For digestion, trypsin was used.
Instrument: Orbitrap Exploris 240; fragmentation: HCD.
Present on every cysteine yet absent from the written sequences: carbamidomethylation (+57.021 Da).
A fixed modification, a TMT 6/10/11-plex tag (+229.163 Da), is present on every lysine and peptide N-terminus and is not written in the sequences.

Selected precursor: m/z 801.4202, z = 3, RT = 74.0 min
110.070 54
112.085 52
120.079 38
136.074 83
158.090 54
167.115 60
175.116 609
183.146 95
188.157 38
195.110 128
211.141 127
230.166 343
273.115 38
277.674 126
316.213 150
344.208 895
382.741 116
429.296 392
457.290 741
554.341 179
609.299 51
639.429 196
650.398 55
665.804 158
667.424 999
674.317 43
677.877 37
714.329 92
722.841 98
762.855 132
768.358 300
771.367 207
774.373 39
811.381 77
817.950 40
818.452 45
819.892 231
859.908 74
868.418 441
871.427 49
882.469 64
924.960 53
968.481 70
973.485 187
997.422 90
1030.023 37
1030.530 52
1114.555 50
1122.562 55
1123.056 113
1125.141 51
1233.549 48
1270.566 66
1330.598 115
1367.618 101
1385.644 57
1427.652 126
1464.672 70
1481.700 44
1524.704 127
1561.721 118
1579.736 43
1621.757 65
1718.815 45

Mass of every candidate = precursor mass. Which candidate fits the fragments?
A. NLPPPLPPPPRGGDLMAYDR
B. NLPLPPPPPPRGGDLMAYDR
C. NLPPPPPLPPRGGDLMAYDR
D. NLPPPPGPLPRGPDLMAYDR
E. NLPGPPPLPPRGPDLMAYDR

Candidate B.

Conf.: very strong
Matched peaks:
175.116: y1+
768.358: y6+
997.422: y9+
674.317: y12++
722.841: y13++
771.367: y14++
819.892: y15++
868.418: y16++
924.960: y17++
973.485: y18++
1030.023: y19++
344.208: b1+
457.290: b2+
554.341: b3+
667.424: b4+
817.950: b14++
158.090: y1-NH3+
273.115: y2-NH3+
1233.549: y11-NH3+
1330.598: y12-NH3+
665.804: y12-NH3++
1427.652: y13-NH3+
714.329: y13-NH3++
1524.704: y14-NH3+
762.855: y14-NH3++
1621.757: y15-NH3+
811.381: y15-NH3++
1718.815: y16-NH3+
859.908: y16-NH3++
650.398: b4-NH3+
316.213: a1+
429.296: a2+
639.429: a4+
167.115: internal-PP-CO
183.146: internal-LP-CO
195.110: internal-PP
211.141: internal-LP
112.085: Imm-R-NH3
136.074: Imm-Y
230.166: cleaved tag
818.452: b14++ isotope
1030.530: y19++ isotope